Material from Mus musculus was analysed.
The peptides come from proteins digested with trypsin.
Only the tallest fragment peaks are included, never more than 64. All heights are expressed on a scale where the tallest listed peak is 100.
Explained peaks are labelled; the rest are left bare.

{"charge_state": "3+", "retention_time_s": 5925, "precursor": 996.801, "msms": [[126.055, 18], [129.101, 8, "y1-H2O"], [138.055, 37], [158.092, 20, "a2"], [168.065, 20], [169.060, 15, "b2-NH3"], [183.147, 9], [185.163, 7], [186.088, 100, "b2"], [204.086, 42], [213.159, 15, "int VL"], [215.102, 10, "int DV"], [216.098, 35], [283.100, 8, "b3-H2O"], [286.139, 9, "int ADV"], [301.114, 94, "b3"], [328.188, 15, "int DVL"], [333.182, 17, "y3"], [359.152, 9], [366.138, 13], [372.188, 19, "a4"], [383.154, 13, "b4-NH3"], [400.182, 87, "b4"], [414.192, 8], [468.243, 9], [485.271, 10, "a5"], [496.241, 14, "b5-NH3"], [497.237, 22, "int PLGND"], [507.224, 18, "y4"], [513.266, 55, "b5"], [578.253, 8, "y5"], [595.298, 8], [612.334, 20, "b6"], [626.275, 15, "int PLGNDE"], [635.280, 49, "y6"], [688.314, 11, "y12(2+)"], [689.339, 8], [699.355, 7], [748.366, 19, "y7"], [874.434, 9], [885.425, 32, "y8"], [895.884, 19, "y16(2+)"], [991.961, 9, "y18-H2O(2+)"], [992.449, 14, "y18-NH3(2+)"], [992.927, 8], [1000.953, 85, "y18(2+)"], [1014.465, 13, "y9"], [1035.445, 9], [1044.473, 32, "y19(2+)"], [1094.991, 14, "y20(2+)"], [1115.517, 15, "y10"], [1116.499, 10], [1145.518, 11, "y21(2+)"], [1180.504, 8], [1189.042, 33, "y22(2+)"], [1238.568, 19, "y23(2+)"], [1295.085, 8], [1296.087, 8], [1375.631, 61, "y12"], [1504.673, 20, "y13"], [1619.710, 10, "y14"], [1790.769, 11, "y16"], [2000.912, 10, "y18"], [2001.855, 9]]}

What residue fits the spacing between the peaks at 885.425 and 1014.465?
Delta = 129.040; match: glutamate (E) (residue mass 129.043).

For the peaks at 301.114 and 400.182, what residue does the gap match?
The distance between the peaks is 99.068, which fits the residue mass of valine (V), 99.068.

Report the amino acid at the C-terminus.
The residue is lysine (K).

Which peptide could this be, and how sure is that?
#1 NADVLVSTTSPLGNDEPYTEHIGAC(+71.04)GEK, 0.90